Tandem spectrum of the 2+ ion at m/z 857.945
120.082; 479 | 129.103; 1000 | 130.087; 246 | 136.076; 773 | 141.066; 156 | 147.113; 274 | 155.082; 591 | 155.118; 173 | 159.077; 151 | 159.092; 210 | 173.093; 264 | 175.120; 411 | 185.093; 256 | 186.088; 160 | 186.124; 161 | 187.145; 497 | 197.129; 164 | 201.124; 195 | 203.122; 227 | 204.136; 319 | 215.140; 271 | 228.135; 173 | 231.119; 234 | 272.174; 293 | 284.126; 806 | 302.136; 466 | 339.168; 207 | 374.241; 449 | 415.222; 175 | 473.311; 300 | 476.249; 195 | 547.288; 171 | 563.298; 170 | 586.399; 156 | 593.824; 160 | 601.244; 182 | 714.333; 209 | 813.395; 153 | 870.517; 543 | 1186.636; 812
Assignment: ATELNPSSEEALVGLGK
Est. probability: 90%
Modified residues: none | Theoretical neutral mass: 1713.8785 Da | Matched intensity: 49% | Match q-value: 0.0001 | From protein: Similar to Tpr region of human peroxisomal targeting signal-1 receptor Pex5 (KsCSTR_11710, Q1PYD6) | Organism: Kuenenia stuttgartiensis | Residues the ladder does not order: A1-T2, P6-A11, G14-L15
Fragment assignments: y1-H2O (129.103) | y1-NH3 (130.087) | y1 (147.113) | b2-H2O (155.082) | b2 (173.093) | y2-H2O (186.124) | y2 (204.136) | internal GLG (228.135) | b3-H2O (284.126) | b3 (302.136) | y4 (374.241) | b4 (415.222) | y5 (473.311) | y6 (586.399) | y12^2+ (593.824) | y12 (1186.636)

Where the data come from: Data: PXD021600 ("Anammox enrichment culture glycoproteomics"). The study's record names Candidatus Kuenenia stuttgartensis and Candidatus Brocadia sapporoensis. Recorded for this sample: material: enrichment culture biomass. Digested with trypsin. Spectra were recorded on Q Exactive using HCD fragmentation.